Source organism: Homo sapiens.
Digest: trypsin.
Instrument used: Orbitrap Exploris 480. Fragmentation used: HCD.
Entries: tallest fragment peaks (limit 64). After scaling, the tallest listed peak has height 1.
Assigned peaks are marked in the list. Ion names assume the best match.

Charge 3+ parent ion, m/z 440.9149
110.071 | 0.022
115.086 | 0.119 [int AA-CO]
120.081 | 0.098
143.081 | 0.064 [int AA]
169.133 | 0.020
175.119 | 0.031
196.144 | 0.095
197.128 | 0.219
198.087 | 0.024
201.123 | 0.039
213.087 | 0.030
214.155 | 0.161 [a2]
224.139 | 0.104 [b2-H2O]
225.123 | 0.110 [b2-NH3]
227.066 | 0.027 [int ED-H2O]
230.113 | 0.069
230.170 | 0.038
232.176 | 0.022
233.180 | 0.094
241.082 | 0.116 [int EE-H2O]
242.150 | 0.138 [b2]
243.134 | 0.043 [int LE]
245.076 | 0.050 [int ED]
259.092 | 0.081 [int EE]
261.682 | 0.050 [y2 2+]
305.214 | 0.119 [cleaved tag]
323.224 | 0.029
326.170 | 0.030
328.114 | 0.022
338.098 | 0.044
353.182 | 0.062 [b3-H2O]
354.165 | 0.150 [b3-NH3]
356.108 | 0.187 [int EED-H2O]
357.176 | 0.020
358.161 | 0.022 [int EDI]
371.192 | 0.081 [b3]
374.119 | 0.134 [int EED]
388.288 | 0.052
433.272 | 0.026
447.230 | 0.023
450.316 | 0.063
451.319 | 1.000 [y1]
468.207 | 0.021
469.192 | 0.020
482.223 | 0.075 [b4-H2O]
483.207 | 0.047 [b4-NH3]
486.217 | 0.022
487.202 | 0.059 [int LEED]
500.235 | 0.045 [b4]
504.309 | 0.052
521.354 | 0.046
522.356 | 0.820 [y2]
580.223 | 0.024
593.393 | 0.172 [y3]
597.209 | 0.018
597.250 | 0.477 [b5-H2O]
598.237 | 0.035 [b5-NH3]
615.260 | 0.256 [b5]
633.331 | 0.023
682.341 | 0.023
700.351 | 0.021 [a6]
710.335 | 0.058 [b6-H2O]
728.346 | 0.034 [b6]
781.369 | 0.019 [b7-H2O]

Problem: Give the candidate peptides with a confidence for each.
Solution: QLEEDIAAK(tmtpro) [99%]

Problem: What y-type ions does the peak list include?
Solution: y1, y2 and y3.

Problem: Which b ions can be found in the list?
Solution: b2, b3, b4, b5 and b6.

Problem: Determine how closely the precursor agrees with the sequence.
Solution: The calculated m/z equals 440.9159; accordingly, the error equals -2.2 ppm.

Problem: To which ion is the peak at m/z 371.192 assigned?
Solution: For m/z 371.192, the assignment is b3: the first 3 residues (QLE), charge 1+.